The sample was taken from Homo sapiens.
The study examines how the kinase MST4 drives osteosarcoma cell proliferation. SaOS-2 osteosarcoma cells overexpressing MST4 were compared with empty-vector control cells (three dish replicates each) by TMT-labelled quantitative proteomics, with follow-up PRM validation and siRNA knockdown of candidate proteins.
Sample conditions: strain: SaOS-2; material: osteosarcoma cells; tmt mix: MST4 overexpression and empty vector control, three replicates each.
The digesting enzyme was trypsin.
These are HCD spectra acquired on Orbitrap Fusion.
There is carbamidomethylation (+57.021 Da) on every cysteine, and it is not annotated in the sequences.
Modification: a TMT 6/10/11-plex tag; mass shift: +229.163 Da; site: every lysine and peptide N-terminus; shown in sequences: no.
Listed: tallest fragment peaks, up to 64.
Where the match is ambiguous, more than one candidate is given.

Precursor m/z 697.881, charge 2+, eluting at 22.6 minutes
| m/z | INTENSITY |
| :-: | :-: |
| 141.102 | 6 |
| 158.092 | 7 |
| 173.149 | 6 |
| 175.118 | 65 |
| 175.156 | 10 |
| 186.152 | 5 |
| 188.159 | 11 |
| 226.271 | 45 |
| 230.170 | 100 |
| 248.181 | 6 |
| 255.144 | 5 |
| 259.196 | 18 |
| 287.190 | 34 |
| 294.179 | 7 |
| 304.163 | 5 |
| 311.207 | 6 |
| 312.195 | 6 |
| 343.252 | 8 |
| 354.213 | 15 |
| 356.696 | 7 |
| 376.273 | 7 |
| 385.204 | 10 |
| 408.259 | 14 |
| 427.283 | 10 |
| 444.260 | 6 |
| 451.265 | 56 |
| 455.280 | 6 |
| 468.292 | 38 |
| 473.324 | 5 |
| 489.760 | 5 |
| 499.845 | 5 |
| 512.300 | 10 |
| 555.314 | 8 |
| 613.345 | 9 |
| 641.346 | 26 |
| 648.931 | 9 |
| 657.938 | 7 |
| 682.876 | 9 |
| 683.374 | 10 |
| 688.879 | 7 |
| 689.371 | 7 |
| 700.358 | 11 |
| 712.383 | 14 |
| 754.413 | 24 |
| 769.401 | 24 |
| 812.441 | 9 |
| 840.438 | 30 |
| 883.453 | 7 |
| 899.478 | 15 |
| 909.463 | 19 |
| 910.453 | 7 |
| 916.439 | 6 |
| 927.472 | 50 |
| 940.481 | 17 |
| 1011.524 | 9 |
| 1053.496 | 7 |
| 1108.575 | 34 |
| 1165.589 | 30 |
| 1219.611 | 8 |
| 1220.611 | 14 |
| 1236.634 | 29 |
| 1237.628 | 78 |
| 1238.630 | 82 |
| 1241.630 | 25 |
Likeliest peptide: GPAGEAGASPPVR (0.99)
Theoretical neutral mass: 1393.7517 Da
Matched intensity: 58%
Backbone bonds with an ion: 10 of 12
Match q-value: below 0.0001
Neutral mass: 1393.747 Da
Order taken from the database: P10-V12
Fragment annotation:
mz,ion
158.092,y1-NH3
175.118,y1
230.170,intact tag
259.196,a1
287.190,b1
294.179,int(PPV)
354.213,y3-NH3
427.283,a3
451.265,y4-NH3
455.280,b3
468.292,y4
512.300,b4
555.314,y5
613.345,a5
641.346,b5
683.374,y7
688.879,precursor-H2O++
689.371,precursor-NH3++
712.383,b6
754.413,y8
769.401,b7
812.441,a8
840.438,b8
883.453,y9
899.478,a9
909.463,b9-H2O
927.472,b9
940.481,y10
1011.524,y11
1108.575,y12